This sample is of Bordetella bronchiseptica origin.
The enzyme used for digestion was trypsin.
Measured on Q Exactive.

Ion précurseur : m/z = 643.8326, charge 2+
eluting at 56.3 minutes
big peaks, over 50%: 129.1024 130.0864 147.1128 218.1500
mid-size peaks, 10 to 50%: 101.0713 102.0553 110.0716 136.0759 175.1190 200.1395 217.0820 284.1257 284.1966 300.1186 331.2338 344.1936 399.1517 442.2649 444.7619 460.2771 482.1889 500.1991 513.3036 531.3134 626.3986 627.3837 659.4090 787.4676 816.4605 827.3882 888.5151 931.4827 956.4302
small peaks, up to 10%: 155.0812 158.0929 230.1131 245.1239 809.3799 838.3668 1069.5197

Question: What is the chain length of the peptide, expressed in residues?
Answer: Number of residues: 12.

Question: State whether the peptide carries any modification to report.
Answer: Yes. The peptide carries the following: cyclisation to pyroglutamate on the N-terminus.

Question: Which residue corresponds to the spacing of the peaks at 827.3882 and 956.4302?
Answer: The difference is 129.0420, which corresponds to glutamate (E), residue mass 129.0426.

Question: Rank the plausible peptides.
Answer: (pyro)-QATDTQKAELAK [99%]

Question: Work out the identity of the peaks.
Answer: {"immonium Q": 101.0713, "immonium E": 102.0553, "y1-H2O": 129.1024, "y1-NH3": 130.0864, "y1": 147.1128, "a2": 155.0812, "y2-H2O": 200.1395, "internal TD": 217.0820, "y2": 218.1500, "internal TQ": 230.1131, "b3": 284.1257, "y3": 331.2338, "b4": 399.1517, "y4-H2O": 442.2649, "y8++": 444.7619, "y4": 460.2771, "b5-H2O": 482.1889, "b5": 500.1991, "y5-H2O": 513.3036, "y5": 531.3134, "y6": 659.4090, "y7": 787.4676, "b8-H2O": 809.3799, "b8": 827.3882, "y8": 888.5151, "b9": 956.4302, "b10": 1069.5197}

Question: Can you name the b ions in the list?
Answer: b3, b4, b5, b8, b9 and b10.

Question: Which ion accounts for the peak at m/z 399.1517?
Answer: The ion at m/z 399.1517 is b4, corresponding to the first 4 residues (QATD), charge 1+.

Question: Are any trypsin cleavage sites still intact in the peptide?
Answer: Missed after K7; count 1.